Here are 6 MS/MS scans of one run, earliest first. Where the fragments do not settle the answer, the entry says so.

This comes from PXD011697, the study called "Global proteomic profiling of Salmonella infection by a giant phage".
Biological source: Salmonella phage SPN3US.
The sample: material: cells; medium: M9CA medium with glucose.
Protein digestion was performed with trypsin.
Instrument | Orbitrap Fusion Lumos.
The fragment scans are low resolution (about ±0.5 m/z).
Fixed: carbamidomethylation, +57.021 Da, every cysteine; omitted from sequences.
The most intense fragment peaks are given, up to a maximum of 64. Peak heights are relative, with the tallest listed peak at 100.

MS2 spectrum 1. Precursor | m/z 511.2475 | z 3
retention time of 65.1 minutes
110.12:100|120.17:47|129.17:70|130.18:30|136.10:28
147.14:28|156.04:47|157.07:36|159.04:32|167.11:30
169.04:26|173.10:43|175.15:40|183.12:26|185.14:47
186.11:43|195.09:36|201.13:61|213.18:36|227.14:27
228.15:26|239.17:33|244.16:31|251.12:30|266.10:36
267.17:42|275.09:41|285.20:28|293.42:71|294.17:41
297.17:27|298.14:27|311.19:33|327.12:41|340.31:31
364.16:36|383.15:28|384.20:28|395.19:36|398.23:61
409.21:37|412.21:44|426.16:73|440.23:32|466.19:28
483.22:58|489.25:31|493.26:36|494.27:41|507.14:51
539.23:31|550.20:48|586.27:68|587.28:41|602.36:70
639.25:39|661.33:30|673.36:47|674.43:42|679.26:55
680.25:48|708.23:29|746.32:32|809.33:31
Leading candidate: none found
Neutral mass: 1530.721 Da

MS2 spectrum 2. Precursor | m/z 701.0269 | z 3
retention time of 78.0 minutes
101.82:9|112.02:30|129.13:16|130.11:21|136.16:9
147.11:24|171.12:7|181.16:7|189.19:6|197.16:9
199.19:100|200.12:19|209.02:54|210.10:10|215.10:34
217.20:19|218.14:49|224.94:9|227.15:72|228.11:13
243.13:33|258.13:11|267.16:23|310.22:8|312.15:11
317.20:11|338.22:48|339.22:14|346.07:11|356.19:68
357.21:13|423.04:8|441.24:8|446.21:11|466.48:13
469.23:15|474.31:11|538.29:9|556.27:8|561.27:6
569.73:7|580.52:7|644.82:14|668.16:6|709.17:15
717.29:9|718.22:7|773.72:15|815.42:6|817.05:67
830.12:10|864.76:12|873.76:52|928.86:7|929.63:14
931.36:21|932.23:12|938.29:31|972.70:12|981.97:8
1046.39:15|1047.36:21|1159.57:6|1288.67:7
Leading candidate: (+26.02)-ISELSEEQIDTLRDEVAK
Confidence in the match: 90%
Other possibilities: none
Explained intensity: 66%; Cleavages seen: 16 of 17; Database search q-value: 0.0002; Neutral mass: 2100.059 Da
Labelled peaks:
101.82:9 "none"|112.02:30 "a1"|129.13:16 "y1-H2O"|130.11:21 "y1-NH3"|136.16:9 "none"
147.11:24 "y1"|171.12:7 "none"|181.16:7 "none"|189.19:6 "none"|197.16:9 "none"
199.19:100 "a2"|200.12:19 "none"|209.02:54 "none"|210.10:10 "none"|215.10:34 "none"
217.20:19 "none"|218.14:49 "y2"|224.94:9 "none"|227.15:72 "b2"|228.11:13 "none"
243.13:33 "none"|258.13:11 "none"|267.16:23 "none"|310.22:8 "none"|312.15:11 "none"
317.20:11 "y3"|338.22:48 "b3-H2O"|339.22:14 "none"|346.07:11 "none"|356.19:68 "b3"
357.21:13 "b3 13C"|423.04:8 "none"|441.24:8 "a4"|446.21:11 "y4"|466.48:13 "y8²⁺"
469.23:15 "b4"|474.31:11 "none"|538.29:9 "b5-H2O"|556.27:8 "b5"|561.27:6 "y5"
569.73:7 "none"|580.52:7 "y10²⁺"|644.82:14 "y11²⁺"|668.16:6 "none"|709.17:15 "y12²⁺"
717.29:9 "y6"|718.22:7 "none"|773.72:15 "y13²⁺"|815.42:6 "none"|817.05:67 "y14²⁺"
830.12:10 "none"|864.76:12 "none"|873.76:52 "y15²⁺"|928.86:7 "y16-H2O²⁺"|929.63:14 "none"
931.36:21 "y8"|932.23:12 "y8 13C"|938.29:31 "y16²⁺"|972.70:12 "y17-H2O²⁺"|981.97:8 "y17²⁺"
1046.39:15 "y9"|1047.36:21 "none"|1159.57:6 "y10"|1288.67:7 "none"

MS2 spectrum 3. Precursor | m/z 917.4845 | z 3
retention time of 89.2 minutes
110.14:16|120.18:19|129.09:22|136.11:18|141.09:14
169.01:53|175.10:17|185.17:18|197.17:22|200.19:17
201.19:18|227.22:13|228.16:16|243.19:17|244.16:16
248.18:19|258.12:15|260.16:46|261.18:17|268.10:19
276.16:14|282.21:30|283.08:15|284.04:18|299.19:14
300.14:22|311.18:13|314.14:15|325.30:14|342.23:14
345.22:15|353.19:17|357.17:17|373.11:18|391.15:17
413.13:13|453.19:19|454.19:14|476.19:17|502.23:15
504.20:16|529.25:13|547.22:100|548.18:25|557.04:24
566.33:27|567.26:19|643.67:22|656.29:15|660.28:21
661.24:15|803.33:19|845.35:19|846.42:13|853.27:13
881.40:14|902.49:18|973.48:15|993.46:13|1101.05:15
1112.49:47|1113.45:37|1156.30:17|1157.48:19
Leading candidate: FAGDLGQ(+0.98)LVAAQNPALAPVAGQIPSDTK
Confidence in the match: 80%
Other possibilities: none of these - 20%
Neutral mass: 2749.432 Da
Labelled peaks:
110.14:16 "none"|120.18:19 "none"|129.09:22 "none"|136.11:18 "none"|141.09:14 "none"
169.01:53 "none"|175.10:17 "none"|185.17:18 "none"|197.17:22 "none"|200.19:17 "none"
201.19:18 "none"|227.22:13 "none"|228.16:16 "none"|243.19:17 "none"|244.16:16 "none"
248.18:19 "y2"|258.12:15 "none"|260.16:46 "none"|261.18:17 "none"|268.10:19 "none"
276.16:14 "b3"|282.21:30 "none"|283.08:15 "none"|284.04:18 "none"|299.19:14 "none"
300.14:22 "none"|311.18:13 "none"|314.14:15 "none"|325.30:14 "none"|342.23:14 "none"
345.22:15 "none"|353.19:17 "none"|357.17:17 "none"|373.11:18 "b4-H2O"|391.15:17 "b4"
413.13:13 "none"|453.19:19 "none"|454.19:14 "none"|476.19:17 "a5"|502.23:15 "none"
504.20:16 "b5"|529.25:13 "y5-H2O"|547.22:100 "y5"|548.18:25 "y5 13C"|557.04:24 "none"
566.33:27 "none"|567.26:19 "none"|643.67:22 "none"|656.29:15 "none"|660.28:21 "y6"
661.24:15 "none"|803.33:19 "b8"|845.35:19 "y8"|846.42:13 "y8 13C"|853.27:13 "none"
881.40:14 "none"|902.49:18 "b9"|973.48:15 "b10"|993.46:13 "none"|1101.05:15 "none"
1112.49:47 "y11"|1113.45:37 "y11 13C"|1156.30:17 "none"|1157.48:19 "none"

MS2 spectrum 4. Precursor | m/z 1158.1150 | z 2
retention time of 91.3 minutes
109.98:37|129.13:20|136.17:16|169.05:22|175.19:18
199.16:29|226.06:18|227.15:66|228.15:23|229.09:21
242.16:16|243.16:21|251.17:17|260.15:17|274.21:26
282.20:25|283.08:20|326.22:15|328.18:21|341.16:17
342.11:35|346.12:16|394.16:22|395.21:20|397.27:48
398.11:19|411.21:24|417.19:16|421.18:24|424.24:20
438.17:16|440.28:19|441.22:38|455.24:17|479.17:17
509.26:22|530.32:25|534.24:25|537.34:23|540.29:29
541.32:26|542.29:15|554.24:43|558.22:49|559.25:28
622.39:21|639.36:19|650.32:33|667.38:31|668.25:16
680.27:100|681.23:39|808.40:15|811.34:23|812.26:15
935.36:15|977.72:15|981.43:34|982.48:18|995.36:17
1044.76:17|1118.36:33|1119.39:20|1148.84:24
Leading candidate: LLVNNIVWEDHGLMPWHLK with an M+1 precursor
Confidence in the match: 99%
Other possibilities: none
Explained intensity: 43%; Cleavages seen: 11 of 18; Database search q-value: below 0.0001; From protein: Uncharacterized protein (SPN3US_0236, G5DEX9); Neutral mass: 2314.215 Da (M+1 peak)
Labelled peaks:
109.98:37 "H immonium"|129.13:20 "none"|136.17:16 "none"|169.05:22 "none"|175.19:18 "none"
199.16:29 "a2"|226.06:18 "none"|227.15:66 "b2"|228.15:23 "none"|229.09:21 "none"
242.16:16 "y2-H2O"|243.16:21 "none"|251.17:17 "none"|260.15:17 "y2"|274.21:26 "none"
282.20:25 "none"|283.08:20 "none"|326.22:15 "b3"|328.18:21 "none"|341.16:17 "none"
342.11:35 "none"|346.12:16 "none"|394.16:22 "none"|395.21:20 "none"|397.27:48 "y3"
398.11:19 "none"|411.21:24 "none"|417.19:16 "none"|421.18:24 "none"|424.24:20 "none"
438.17:16 "none"|440.28:19 "b4"|441.22:38 "none"|455.24:17 "none"|479.17:17 "none"
509.26:22 "none"|530.32:25 "none"|534.24:25 "none"|537.34:23 "none"|540.29:29 "none"
541.32:26 "none"|542.29:15 "none"|554.24:43 "b5"|558.22:49 "none"|559.25:28 "none"
622.39:21 "none"|639.36:19 "a6"|650.32:33 "b6-NH3"|667.38:31 "b6"|668.25:16 "b6 13C"
680.27:100 "y5"|681.23:39 "y5 13C"|808.40:15 "none"|811.34:23 "y6"|812.26:15 "y6 13C"
935.36:15 "b8-NH3"|977.72:15 "none"|981.43:34 "y8"|982.48:18 "y8 13C"|995.36:17 "none"
1044.76:17 "none"|1118.36:33 "y9"|1119.39:20 "y9 13C"|1148.84:24 "none"

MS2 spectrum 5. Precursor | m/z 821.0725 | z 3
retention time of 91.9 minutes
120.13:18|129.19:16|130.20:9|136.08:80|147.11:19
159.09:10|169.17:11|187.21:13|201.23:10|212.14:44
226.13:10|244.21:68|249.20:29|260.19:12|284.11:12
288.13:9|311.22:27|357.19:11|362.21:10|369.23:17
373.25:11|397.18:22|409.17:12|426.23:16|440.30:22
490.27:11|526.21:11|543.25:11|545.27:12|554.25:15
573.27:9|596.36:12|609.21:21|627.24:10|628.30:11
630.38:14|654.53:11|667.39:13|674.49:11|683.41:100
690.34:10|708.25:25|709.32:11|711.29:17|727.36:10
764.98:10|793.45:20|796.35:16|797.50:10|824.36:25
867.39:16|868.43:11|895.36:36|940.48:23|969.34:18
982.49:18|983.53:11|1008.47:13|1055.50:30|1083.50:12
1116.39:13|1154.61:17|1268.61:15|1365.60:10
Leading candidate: EN(-17.03)GIETVKDFVYTDAELNPVPK
Confidence in the match: 70%
Other possibilities: none of these - 30%
Neutral mass: 2460.196 Da
Labelled peaks:
120.13:18 "F immonium"|129.19:16 "none"|130.20:9 "none"|136.08:80 "Y immonium"|147.11:19 "y1"
159.09:10 "none"|169.17:11 "none"|187.21:13 "none"|201.23:10 "none"|212.14:44 "none"
226.13:10 "y2-H2O"|244.21:68 "y2"|249.20:29 "none"|260.19:12 "none"|284.11:12 "b3"
288.13:9 "none"|311.22:27 "none"|357.19:11 "none"|362.21:10 "none"|369.23:17 "none"
373.25:11 "none"|397.18:22 "b4"|409.17:12 "none"|426.23:16 "none"|440.30:22 "y4"
490.27:11 "none"|526.21:11 "b5"|543.25:11 "none"|545.27:12 "none"|554.25:15 "y5"
573.27:9 "none"|596.36:12 "none"|609.21:21 "b6-H2O"|627.24:10 "b6"|628.30:11 "none"
630.38:14 "none"|654.53:11 "none"|667.39:13 "y6"|674.49:11 "none"|683.41:100 "none"
690.34:10 "none"|708.25:25 "b7-H2O"|709.32:11 "none"|711.29:17 "none"|727.36:10 "none"
764.98:10 "none"|793.45:20 "none"|796.35:16 "none"|797.50:10 "none"|824.36:25 "b15-H2O²⁺"
867.39:16 "y8"|868.43:11 "none"|895.36:36 "none"|940.48:23 "none"|969.34:18 "b9"
982.49:18 "y9"|983.53:11 "y9 13C"|1008.47:13 "none"|1055.50:30 "none"|1083.50:12 "y10"
1116.39:13 "b10"|1154.61:17 "none"|1268.61:15 "none"|1365.60:10 "none"

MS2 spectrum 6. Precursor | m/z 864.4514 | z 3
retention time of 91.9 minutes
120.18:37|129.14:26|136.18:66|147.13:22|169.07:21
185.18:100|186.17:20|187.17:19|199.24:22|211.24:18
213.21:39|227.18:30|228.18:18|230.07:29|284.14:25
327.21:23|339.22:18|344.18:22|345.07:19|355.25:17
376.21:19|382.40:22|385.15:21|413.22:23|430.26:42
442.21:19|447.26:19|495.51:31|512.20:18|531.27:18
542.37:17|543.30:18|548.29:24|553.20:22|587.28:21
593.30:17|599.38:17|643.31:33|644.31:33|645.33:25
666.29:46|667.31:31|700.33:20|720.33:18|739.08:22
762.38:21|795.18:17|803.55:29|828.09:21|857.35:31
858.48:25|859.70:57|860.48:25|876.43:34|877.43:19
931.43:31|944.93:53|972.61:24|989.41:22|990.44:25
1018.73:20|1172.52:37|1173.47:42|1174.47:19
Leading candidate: VINDNFGIIEGLM(+15.99)TTVHATTATQK with an M+1 precursor
Confidence in the match: 90%
Other possibilities: none
Explained intensity: 32%; Cleavages seen: 13 of 23; Neutral mass: 2590.332 Da (M+1 peak)
Labelled peaks:
120.18:37 "F immonium"|129.14:26 "none"|136.18:66 "none"|147.13:22 "y1"|169.07:21 "none"
185.18:100 "a2"|186.17:20 "none"|187.17:19 "none"|199.24:22 "none"|211.24:18 "none"
213.21:39 "b2"|227.18:30 "none"|228.18:18 "none"|230.07:29 "none"|284.14:25 "none"
327.21:23 "b3"|339.22:18 "none"|344.18:22 "none"|345.07:19 "none"|355.25:17 "none"
376.21:19 "y3"|382.40:22 "none"|385.15:21 "none"|413.22:23 "none"|430.26:42 "none"
442.21:19 "b4"|447.26:19 "y4"|495.51:31 "none"|512.20:18 "none"|531.27:18 "y5-NH3"
542.37:17 "none"|543.30:18 "none"|548.29:24 "y5"|553.20:22 "none"|587.28:21 "none"
593.30:17 "none"|599.38:17 "none"|643.31:33 "b12²⁺"|644.31:33 "none"|645.33:25 "none"
666.29:46 "none"|667.31:31 "none"|700.33:20 "none"|720.33:18 "y7"|739.08:22 "none"
762.38:21 "none"|795.18:17 "none"|803.55:29 "none"|828.09:21 "none"|857.35:31 "y8"
858.48:25 "none"|859.70:57 "y16²⁺"|860.48:25 "none"|876.43:34 "none"|877.43:19 "none"
931.43:31 "none"|944.93:53 "y18²⁺"|972.61:24 "none"|989.41:22 "none"|990.44:25 "none"
1018.73:20 "none"|1172.52:37 "b11"|1173.47:42 "none"|1174.47:19 "none"